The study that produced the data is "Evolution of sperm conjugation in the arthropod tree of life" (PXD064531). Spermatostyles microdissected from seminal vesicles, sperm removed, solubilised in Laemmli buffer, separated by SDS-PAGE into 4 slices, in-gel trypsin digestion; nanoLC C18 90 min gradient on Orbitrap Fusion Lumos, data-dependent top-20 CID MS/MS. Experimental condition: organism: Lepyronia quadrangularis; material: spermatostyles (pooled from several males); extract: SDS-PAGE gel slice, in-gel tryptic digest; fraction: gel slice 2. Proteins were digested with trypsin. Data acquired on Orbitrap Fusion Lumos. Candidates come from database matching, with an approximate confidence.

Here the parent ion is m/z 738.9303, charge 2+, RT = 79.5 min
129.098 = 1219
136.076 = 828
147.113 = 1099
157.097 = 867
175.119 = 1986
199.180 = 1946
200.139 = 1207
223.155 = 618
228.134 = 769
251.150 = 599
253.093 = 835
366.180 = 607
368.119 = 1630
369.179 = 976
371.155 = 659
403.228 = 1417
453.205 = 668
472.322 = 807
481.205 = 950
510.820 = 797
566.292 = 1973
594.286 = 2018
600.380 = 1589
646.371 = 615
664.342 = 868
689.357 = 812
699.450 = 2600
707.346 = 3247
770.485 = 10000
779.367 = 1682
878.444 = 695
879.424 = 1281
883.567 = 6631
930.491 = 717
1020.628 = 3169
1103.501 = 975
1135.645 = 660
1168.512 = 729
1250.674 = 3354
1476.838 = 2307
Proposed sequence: IIDDHLAVQAIIR
Certainty: almost certain, 99%
Molecular formula: C66H113N19O19
Monoisotopic mass: 1475.8460 Da
Mass error: +0.0 ppm
Share of listed intensity explained: 71%
Precursor neutral mass: 1475.846 Da
Residues the ladder does not order: A10-I12
Explained peaks:
175.119 y1
199.180 a2
200.139 internal VQ-28
223.155 internal HL-28
228.134 internal VQ
251.150 internal HL
253.093 internal DH
368.119 internal DDH
472.322 y4
481.205 internal IDDH
510.820 y9^2
566.292 a5
594.286 b5
600.380 y5
689.357 b6-18
699.450 y6
770.485 y7
883.567 y8
1020.628 y9
1135.645 y10
1250.674 y11
1476.838 prec